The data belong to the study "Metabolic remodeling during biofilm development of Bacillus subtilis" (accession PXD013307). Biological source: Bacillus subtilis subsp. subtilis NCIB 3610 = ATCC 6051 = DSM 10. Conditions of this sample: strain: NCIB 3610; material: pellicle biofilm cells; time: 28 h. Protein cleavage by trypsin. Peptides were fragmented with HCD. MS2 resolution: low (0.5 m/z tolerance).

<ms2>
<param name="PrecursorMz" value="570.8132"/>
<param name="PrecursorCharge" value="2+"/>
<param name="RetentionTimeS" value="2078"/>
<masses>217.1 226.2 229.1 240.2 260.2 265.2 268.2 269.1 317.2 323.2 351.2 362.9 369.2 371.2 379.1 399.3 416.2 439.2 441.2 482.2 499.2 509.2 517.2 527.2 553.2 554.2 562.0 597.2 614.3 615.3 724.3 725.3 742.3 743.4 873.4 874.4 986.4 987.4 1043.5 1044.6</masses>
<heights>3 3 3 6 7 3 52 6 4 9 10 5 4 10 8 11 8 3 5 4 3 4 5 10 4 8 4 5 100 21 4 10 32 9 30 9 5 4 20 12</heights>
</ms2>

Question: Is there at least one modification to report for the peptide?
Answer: Nope.

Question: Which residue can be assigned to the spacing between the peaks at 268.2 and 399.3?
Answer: Taking the difference yields 131.1, in agreement with methionine (M), residue mass 131.0.

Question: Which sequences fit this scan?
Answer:
#1 PGLMQPSLAAR | near certain

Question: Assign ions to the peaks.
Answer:
317.2,y3
517.2,y5
614.3,y6
742.3,y7
873.4,y8
986.4,y9
1043.5,y10
268.2,b3
399.3,b4
527.2,b5
229.1,y2-NH3
597.2,y6-NH3
724.3,y7-H2O
725.3,y7-NH3
509.2,b5-H2O
240.2,a3
371.2,a4
615.3,y6 isotope
743.4,y7 isotope
874.4,y8 isotope
987.4,y9 isotope
1044.6,y10 isotope

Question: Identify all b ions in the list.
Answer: b3, b4 and b5.